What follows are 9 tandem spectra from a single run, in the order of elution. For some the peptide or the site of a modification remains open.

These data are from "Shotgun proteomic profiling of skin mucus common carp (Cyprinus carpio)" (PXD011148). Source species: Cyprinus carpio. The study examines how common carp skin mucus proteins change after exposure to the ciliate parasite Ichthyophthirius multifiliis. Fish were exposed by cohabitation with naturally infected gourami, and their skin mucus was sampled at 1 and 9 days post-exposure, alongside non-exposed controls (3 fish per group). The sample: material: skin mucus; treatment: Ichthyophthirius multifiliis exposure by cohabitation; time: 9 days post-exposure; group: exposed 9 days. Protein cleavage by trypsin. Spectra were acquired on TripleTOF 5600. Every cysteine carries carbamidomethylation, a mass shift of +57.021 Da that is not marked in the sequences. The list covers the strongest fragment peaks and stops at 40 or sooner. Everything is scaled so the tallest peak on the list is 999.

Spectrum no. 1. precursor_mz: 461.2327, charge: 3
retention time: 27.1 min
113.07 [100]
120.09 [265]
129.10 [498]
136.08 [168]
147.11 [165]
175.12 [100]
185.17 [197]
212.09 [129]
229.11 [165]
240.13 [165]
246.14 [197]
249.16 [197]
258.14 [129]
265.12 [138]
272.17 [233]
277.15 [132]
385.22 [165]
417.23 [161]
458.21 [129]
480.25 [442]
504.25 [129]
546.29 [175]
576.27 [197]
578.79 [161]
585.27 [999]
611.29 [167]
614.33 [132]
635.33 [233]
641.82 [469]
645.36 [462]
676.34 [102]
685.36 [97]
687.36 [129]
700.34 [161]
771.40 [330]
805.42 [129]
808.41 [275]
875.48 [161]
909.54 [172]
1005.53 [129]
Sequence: VISRDEAMSFAR (high)
Monoisotopic mass: 1380.6820 Da
Explained intensity: 31%
Bonds covered: 5 of 11
Labelled peaks:
175.12,y1+
480.25,y4+
576.27,y10-H2O++
585.27,y10++
611.29,y5+
641.82,y11++
771.40,b7+

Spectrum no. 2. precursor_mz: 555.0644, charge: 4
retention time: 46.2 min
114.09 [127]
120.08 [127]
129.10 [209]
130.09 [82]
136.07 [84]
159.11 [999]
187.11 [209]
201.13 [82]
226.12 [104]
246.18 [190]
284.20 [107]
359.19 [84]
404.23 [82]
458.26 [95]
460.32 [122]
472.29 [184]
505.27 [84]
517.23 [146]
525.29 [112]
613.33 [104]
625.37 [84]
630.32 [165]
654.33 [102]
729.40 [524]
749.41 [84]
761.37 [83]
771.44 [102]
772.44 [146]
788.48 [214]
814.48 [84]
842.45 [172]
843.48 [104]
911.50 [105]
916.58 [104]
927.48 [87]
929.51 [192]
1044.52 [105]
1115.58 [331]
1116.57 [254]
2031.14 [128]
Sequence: SVASSDRIVLSADKNTLTIVK (high)
Monoisotopic mass: 2216.2376 Da
Explained intensity: 39%
Bonds covered: 6 of 20
Labelled peaks:
129.10,y1-H2O+
159.11,a2+
187.11,b2+
246.18,y2+
460.32,y4+
788.48,y7+
916.58,y8+
1115.58,b11+
2031.14,y19+

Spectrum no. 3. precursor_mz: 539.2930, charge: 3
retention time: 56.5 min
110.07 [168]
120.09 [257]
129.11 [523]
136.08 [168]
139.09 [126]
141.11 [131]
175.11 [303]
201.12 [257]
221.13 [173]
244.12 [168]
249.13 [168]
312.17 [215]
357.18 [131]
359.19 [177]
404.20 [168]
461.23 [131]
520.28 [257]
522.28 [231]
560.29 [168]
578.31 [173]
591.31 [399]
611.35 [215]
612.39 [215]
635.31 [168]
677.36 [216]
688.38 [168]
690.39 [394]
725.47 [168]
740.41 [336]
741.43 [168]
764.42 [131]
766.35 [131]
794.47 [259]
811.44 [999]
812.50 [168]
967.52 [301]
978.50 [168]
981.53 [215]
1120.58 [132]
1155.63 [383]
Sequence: VTFISTGVAESLVHR (low); alternatively VTFLSTGVAESLVHR (low)
The I/L forms fit the peaks equally well.
Labelled peaks, assuming the first:
110.07,imm(H)
201.12,b2+
312.17,y2+
357.18,internal GVAE
359.19,internal ISTG
578.31,y11++
688.38,b7-H2O+
740.41,y6+
811.44,y7+
967.52,y9+
1155.63,y11+

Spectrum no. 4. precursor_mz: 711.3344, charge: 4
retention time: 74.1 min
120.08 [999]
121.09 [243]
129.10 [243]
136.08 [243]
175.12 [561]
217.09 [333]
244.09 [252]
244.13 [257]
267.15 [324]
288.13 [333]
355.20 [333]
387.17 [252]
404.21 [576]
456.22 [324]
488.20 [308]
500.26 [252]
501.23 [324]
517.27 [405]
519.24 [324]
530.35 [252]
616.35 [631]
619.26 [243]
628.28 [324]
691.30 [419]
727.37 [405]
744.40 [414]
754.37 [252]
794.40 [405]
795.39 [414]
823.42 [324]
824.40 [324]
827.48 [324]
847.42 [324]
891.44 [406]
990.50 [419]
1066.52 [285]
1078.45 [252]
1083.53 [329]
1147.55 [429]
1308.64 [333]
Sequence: AGAGSFAEAMANFVNEKQQM[Oxidation]QVLNDR (high)
Monoisotopic mass: 2841.3174 Da
Explained intensity: 32%
Bonds covered: 7 of 25
Labelled peaks:
120.08,imm(F)
175.12,y1+
387.17,y3-NH3+
517.27,y4+
691.30,b8+
727.37,y6-NH3+
744.40,y6+
891.44,y7+
1078.45,b12+
1147.55,y9+

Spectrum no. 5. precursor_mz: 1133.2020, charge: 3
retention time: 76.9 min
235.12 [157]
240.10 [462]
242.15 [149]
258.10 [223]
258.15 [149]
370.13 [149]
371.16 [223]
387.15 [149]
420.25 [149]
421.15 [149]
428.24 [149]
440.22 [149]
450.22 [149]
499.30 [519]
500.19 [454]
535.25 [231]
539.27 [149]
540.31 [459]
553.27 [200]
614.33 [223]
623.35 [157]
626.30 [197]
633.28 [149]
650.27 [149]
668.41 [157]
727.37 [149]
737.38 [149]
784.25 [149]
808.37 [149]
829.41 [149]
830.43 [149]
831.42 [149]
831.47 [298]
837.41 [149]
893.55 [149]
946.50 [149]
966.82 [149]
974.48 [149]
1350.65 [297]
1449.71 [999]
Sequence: [Acetyl]-AEQEPTPEQLAAIAAENEDSESVDYKPPAQK (low)
Labelled peaks:
258.15,y2-NH3+
371.16,b3+
387.15,internal EQE
500.19,b4+
540.31,y5+
668.41,y6+
831.47,y7+
946.50,y8+
1350.65,y25++
1449.71,y27++

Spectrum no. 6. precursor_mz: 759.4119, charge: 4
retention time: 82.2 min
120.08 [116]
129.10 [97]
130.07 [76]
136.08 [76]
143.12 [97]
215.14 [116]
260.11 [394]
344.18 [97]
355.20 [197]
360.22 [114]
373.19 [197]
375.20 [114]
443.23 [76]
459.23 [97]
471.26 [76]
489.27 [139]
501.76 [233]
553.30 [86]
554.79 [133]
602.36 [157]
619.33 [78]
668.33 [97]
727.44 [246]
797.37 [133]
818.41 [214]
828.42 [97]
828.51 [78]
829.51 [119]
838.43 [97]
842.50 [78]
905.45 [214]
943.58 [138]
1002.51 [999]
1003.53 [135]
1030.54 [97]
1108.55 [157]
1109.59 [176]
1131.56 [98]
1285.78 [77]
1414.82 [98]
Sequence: MQIFVKTLTGKTITLEVEPSDTIENVK (high)
Monoisotopic mass: 3033.6308 Da
Explained intensity: 57%
Bonds covered: 10 of 26
Labelled peaks:
120.08,imm(F)
129.10,y1-H2O+
215.14,internal TL
260.11,b2+
344.18,internal TLE
360.22,y3+
373.19,b3+
471.26,y4-H2O+
489.27,y4+
501.76,y9++
602.36,y5+
619.33,b5+
818.41,y7+
829.51,b15-H2O++
905.45,y8+
1002.51,y9+
1131.56,y10+

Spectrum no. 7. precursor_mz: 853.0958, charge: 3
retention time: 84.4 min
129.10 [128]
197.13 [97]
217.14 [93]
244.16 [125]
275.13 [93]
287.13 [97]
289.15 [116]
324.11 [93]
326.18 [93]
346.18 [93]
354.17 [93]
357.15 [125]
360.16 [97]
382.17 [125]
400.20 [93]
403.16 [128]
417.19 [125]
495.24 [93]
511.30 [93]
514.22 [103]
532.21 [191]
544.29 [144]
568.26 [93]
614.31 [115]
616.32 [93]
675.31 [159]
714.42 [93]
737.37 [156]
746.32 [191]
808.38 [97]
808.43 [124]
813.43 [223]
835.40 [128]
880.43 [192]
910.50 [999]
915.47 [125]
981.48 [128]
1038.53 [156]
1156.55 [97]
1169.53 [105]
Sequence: VSTEDVDPFDALSGTLPSSQPVAPK (low)
Labelled peaks:
244.16,y2+
360.16,internal DPF
514.22,b5-H2O+
746.32,b7+
813.43,y8+
910.50,y9+

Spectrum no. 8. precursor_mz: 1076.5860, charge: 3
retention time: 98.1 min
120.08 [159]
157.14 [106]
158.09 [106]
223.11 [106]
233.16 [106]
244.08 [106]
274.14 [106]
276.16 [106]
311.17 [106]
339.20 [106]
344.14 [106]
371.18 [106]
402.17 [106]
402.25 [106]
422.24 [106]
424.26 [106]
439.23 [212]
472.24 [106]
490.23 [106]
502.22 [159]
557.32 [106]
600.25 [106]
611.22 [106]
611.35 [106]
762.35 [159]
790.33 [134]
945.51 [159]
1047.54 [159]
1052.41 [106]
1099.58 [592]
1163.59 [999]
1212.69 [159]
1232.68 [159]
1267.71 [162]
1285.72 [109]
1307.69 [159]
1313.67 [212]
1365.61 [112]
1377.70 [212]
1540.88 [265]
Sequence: GELSTIKSEVLQPIQNLTIPYM[Oxidation]GPISGGLR (low)
Labelled peaks:
158.09,y1-NH3+
339.20,internal LQP
402.25,y4+
945.51,b9+
1163.59,y11+
1267.71,b12-H2O+
1285.72,b12+
1313.67,b24++
1377.70,y13+

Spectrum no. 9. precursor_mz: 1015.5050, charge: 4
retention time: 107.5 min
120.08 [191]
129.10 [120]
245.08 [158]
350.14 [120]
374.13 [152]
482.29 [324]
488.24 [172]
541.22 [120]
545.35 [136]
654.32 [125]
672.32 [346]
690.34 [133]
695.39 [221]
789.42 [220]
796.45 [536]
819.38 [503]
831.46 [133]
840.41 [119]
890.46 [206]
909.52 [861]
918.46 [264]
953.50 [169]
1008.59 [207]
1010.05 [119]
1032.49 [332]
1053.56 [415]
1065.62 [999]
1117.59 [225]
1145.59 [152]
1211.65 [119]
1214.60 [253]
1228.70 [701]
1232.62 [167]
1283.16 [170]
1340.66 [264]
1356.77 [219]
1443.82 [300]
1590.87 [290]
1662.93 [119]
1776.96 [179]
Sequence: [Acetyl]-SDEGKLFVGGLSFDTTEQSLEDAFSKYGVITNVHVAR (very high)
Monoisotopic mass: 4057.9909 Da
Explained intensity: 92%
Bonds covered: 26 of 36
Labelled peaks:
120.08,imm(F)
245.08,b2+
482.29,y4+
488.24,b9++
541.22,b5-H2O+
654.32,b6-H2O+
672.32,b6+
690.34,b13++
695.39,y6+
796.45,y7+
819.38,b7+
831.46,y15++
840.41,b16-NH3++
890.46,a8+
909.52,y8+
918.46,b8+
953.50,y17++
1008.59,y9+
1010.05,y18++
1032.49,b10+
1053.56,y19++
1065.62,y10+
1117.59,y20++
1145.59,b11+
1211.65,y11-NH3+
1214.60,b12-H2O+
1228.70,y11+
1232.62,b12+
1283.16,y23++
1340.66,y24++
1356.77,y12+
1443.82,y13+
1590.87,y14+
1776.96,y16+